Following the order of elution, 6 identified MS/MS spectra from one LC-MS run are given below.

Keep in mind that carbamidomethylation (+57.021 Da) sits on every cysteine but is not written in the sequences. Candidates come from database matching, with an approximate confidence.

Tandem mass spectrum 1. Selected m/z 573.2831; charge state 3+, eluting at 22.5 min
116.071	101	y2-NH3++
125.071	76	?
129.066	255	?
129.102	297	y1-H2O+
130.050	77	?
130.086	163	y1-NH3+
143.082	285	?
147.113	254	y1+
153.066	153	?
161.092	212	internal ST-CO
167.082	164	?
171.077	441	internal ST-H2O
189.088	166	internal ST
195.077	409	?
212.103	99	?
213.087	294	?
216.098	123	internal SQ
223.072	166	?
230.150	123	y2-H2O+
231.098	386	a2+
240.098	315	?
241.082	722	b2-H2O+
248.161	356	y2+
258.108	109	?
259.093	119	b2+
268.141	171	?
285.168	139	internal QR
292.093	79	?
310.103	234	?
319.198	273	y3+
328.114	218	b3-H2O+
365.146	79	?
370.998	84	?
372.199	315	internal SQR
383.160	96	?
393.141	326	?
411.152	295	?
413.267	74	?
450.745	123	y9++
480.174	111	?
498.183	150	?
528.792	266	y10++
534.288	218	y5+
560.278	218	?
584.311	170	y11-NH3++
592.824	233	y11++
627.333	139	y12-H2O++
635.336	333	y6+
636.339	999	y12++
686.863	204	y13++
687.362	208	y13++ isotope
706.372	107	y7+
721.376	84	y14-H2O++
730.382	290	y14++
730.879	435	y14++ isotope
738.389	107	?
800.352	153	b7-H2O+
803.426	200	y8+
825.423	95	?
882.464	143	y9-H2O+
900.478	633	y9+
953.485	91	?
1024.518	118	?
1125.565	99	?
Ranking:
1. EQ[+0.9840]STSQRPPATSQATK [0.99]
Elemental formula: C69H116N22O29
Backbone bonds with an ion: 13 of 15
Precursor neutral mass: 1716.827 Da

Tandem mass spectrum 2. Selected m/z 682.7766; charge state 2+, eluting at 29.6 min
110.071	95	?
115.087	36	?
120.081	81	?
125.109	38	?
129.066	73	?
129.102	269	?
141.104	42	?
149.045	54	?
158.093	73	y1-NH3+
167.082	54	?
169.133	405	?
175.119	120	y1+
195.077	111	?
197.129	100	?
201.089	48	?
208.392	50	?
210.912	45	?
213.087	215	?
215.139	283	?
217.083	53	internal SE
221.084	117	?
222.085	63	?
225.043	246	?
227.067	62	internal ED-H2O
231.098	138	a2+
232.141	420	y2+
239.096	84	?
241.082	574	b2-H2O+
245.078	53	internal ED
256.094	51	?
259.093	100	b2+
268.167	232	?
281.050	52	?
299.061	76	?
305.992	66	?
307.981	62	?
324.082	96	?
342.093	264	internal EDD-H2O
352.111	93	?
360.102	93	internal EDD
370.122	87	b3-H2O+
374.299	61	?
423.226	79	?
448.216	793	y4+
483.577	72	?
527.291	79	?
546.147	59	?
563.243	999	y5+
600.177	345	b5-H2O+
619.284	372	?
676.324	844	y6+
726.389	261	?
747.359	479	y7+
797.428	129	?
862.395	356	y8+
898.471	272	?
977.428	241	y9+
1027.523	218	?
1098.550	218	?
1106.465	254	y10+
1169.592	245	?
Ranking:
1. EEEDDALDSEGR [0.99]
Elemental formula: C52H81N15O28
Backbone bonds with an ion: 9 of 11
Precursor neutral mass: 1363.539 Da
Likely interfering peptide: PVAAETAAQGPTPR (2+), giving b2+ (197.129); b3+ (268.167); y5+ (527.291); y7+ (726.389); y8+ (797.428); y9+ (898.471); y10+ (1027.523); y11+ (1098.550); y12+ (1169.592)

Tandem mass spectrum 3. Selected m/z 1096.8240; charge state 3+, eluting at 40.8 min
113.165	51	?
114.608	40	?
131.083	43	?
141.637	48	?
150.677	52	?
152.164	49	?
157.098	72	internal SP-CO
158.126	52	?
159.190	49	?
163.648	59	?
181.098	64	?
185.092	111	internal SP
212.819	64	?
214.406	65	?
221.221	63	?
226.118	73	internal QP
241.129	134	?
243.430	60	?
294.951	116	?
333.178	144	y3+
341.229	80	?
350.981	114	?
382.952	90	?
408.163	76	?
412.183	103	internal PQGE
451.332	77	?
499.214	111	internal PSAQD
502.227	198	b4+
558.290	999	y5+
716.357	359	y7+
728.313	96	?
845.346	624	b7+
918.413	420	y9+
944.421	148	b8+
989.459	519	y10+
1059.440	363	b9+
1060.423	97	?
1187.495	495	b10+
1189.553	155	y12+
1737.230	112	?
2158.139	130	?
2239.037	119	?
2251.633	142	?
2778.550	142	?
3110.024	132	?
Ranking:
1. REESPMDVDQPSPSAQDTQSIASDGTPQGEK selected as M+1 [0.85]
2. another sequence or form [0.15]
Elemental formula: C132H211N39O57S
Backbone bonds with an ion: 11 of 30
Precursor neutral mass: 3287.450 Da (M+1 peak)

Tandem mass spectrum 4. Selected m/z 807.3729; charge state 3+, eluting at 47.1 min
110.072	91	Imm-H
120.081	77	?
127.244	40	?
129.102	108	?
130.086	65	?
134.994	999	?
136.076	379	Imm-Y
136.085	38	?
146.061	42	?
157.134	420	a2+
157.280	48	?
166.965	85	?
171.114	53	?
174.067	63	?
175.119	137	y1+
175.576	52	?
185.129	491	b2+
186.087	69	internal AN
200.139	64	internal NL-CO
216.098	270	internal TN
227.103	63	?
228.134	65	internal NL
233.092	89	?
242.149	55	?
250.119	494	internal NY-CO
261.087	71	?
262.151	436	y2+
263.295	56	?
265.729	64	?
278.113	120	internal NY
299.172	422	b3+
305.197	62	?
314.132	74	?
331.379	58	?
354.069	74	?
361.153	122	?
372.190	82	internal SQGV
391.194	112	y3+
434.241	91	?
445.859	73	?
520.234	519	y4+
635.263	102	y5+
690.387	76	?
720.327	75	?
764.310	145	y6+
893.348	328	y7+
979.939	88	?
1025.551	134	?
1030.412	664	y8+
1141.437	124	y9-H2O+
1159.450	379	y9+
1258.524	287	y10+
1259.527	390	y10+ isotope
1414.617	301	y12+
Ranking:
1. LANYTNLSQGVVEHEEDEESR selected as M+1 [0.90]
Elemental formula: C100H155N29O41
Backbone bonds with an ion: 13 of 20
Precursor neutral mass: 2419.097 Da (M+1 peak)

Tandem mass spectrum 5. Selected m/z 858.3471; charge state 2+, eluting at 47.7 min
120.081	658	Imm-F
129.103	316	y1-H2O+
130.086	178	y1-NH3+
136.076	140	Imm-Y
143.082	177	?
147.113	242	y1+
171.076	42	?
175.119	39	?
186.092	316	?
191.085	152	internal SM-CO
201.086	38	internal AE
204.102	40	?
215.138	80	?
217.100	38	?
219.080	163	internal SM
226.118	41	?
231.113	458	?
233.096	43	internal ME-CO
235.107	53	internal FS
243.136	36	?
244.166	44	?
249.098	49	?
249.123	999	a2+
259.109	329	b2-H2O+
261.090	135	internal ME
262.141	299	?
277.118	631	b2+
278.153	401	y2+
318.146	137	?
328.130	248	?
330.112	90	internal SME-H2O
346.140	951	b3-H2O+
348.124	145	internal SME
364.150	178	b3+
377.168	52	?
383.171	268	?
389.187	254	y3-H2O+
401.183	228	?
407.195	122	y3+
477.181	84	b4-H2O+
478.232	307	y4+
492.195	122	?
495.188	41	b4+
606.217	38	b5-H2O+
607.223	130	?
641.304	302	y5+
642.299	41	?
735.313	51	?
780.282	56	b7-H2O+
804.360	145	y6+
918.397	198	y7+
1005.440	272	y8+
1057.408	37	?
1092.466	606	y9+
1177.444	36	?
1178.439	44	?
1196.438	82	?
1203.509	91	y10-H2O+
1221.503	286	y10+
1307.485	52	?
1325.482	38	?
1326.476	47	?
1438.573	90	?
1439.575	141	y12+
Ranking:
1. EFSMESSNYYAEMK [0.99]
Elemental formula: C74H106N16O27S2
Backbone bonds with an ion: 12 of 13
Precursor neutral mass: 1714.680 Da

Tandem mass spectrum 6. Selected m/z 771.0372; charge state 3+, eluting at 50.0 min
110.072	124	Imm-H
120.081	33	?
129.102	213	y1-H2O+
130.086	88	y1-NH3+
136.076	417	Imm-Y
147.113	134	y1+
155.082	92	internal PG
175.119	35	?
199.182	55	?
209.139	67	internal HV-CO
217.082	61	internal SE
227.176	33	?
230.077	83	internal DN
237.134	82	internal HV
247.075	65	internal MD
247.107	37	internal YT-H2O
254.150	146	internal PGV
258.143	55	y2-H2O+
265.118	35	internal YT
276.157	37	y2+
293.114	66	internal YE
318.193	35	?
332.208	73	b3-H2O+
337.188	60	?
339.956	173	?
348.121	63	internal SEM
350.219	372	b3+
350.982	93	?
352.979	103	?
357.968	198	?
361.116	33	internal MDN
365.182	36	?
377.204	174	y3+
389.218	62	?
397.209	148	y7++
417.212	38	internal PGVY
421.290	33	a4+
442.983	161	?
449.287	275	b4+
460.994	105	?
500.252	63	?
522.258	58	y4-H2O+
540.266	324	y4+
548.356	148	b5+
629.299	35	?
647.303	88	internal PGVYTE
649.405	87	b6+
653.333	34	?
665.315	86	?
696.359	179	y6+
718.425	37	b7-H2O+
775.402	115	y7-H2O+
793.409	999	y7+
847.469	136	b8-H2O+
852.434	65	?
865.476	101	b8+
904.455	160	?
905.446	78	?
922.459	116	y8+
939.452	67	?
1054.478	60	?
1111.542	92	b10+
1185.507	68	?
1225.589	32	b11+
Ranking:
1. VIHVVTSEMDNYEPGVYTEK selected as M+1 [0.90]
Elemental formula: C102H156N24O35S
Backbone bonds with an ion: 14 of 19
Precursor neutral mass: 2310.090 Da (M+1 peak)

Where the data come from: Sample species: Homo sapiens. Protein digestion was performed with trypsin. Peptides were fragmented with HCD.